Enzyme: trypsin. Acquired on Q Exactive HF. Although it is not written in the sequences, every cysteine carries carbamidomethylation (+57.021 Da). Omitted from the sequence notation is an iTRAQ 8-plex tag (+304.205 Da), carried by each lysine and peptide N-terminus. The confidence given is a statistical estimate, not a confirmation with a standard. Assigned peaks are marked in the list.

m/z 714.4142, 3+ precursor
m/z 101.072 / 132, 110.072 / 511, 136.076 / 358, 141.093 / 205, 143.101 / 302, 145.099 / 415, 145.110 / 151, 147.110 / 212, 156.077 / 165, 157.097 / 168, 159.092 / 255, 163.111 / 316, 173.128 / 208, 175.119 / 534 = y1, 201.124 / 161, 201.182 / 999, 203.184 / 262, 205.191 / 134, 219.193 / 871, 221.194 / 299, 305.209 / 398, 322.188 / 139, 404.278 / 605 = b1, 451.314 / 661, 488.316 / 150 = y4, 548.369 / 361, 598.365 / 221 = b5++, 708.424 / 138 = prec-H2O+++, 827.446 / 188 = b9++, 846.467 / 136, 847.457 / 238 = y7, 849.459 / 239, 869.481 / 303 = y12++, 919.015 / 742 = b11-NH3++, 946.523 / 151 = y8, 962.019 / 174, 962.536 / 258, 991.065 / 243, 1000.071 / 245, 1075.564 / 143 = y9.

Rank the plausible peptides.
VTKEEVTEEISIR (very strong, 99%)